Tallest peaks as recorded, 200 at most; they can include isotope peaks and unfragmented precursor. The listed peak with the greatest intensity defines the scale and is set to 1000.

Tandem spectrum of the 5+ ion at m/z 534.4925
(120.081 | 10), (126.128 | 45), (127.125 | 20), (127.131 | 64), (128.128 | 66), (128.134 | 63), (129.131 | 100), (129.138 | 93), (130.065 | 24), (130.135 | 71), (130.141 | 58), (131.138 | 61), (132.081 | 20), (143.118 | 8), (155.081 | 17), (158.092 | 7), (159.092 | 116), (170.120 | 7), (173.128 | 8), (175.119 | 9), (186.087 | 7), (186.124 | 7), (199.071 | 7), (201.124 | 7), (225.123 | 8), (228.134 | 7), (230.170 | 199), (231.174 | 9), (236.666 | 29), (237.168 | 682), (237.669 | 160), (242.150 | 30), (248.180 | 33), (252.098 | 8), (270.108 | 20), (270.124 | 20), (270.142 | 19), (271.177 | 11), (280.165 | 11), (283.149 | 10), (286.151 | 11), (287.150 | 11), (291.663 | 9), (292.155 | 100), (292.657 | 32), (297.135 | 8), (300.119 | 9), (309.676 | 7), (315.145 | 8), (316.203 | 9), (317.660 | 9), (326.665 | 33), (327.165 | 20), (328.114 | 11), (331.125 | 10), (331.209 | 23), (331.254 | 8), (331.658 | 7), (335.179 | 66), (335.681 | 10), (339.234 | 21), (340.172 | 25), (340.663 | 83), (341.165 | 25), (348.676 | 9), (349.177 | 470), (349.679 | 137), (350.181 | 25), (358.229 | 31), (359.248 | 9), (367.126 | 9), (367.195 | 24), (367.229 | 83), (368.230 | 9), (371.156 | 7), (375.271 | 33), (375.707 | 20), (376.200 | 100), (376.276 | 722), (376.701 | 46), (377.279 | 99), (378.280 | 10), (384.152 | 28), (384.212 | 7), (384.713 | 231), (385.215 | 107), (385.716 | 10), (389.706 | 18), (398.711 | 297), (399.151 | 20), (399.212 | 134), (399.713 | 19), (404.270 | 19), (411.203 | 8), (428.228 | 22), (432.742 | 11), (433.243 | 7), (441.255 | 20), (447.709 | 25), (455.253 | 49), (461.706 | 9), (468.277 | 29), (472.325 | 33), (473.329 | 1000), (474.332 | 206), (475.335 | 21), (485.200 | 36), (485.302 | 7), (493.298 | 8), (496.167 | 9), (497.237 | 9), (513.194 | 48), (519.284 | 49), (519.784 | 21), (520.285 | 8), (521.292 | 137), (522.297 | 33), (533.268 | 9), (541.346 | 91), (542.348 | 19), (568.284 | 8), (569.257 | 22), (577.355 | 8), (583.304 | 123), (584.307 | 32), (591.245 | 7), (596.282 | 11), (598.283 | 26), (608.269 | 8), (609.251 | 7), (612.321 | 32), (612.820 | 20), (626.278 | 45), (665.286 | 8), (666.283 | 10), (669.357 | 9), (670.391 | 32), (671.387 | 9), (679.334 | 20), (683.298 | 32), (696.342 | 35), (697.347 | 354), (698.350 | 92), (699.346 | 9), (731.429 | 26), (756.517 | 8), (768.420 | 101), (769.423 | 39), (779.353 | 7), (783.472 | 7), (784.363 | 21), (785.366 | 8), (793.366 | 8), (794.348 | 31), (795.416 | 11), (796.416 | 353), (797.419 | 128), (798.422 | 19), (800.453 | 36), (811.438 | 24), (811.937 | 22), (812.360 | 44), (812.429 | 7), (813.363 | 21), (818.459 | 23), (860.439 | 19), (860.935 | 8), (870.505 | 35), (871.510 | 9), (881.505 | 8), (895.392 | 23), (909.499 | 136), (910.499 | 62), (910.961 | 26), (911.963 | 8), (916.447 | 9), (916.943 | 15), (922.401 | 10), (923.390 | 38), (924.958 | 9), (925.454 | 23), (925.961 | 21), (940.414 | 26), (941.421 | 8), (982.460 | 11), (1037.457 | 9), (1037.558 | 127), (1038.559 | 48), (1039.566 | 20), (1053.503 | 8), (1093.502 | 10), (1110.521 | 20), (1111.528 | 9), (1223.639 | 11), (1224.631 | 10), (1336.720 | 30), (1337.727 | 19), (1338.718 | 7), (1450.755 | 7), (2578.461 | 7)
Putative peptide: [TMT6plex]-HTDNVIQWLNAM[Oxidation]DEIGLPK[TMT6plex] 0.90
Chemical formula: C113[13C]8H192N28[15N]2O35S
Precursor mass error: +6.2 ppm
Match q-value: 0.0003
Measured neutral mass: 2667.426 Da
Fragment annotation: 473.329 is y2, 376.276 is y1, 237.168 is y2²⁺, 349.177 is b4²⁺, 697.347 is b4, 796.416 is b5, 398.711 is b5²⁺, 474.332 is y2 isotope, 230.170 is intact tag, 237.669 is y2²⁺ isotope, 349.679 is b4²⁺ isotope, 909.499 is b6, 399.212 is b5²⁺ isotope, 797.419 is b5 isotope, 1037.558 is b7, 583.304 is b3, 159.092 is imm W, 768.420 is a5, 292.155 is b3²⁺, 129.131 is reporter ion, 377.279 is y1 isotope, 129.138 is reporter ion, 698.350 is b4 isotope, 367.229 is b1, 340.663 is b4-NH3²⁺, 130.135 is reporter ion, 128.128 is reporter ion, 127.131 is reporter ion, 128.134 is reporter ion, 910.499 is b6 isotope, 131.138 is reporter ion, 130.141 is reporter ion, 455.253 is b6²⁺, 519.284 is b7²⁺, 1038.559 is b7 isotope, 126.128 is reporter ion, 769.423 is a5 isotope, 292.657 is b3²⁺ isotope, 584.307 is b3 isotope, 612.321 is b8²⁺, 242.150 is internal IQ, 1336.720 is b9, 468.277 is b2, 350.181 is b4²⁺ 2nd isotope, 340.172 is b4-H2O²⁺, 341.165 is b4-NH3²⁺ isotope, 428.228 is internal IQW, 339.234 is a1, 475.335 is y2 2nd isotope, 519.784 is b7²⁺ isotope, 1039.566 is b7 2nd isotope, 679.334 is b4-H2O, 127.125 is reporter ion, 612.820 is b8²⁺ isotope, 798.422 is b5 2nd isotope, 399.713 is b5²⁺ 2nd isotope, 1337.727 is b9 isotope, 389.706 is b5-H2O²⁺, 287.150 is internal QW-CO, 1223.639 is b8, 283.149 is b3-H2O²⁺, 378.280 is y1 2nd isotope, 331.125 is internal TDN, 231.174 is intact tag isotope, 359.248 is y1-NH3, 368.230 is b1 isotope, 315.145 is internal QW, 881.505 is a6, 756.517 is y5, 520.285 is b7²⁺ 2nd isotope, 158.092 is internal NA-CO, 228.134 is internal LN, 186.087 is internal NA, 1450.755 is b10
Probably co-isolated: [TMT6plex]-GAYPLSIEPIGVR (3+), giving 175.119 is y1, 331.209 is y3, 358.229 is b2, 521.292 is b3, 541.346 is y5, 670.391 is y6, 731.429 is b5, 783.472 is y7, 818.459 is b6, 870.505 is y8

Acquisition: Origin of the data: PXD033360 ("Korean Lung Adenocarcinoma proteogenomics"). Organism: Homo sapiens. Conditions of this sample: material: lung tissue; clinical group: never-smoker lung adenocarcinoma without EGFR or ALK alteration; extract: tryptic peptides, high-pH reversed-phase fraction, global proteome; fraction: 5. Proteolysis was carried out with trypsin. Instrument and fragmentation method: Q Exactive, HCD.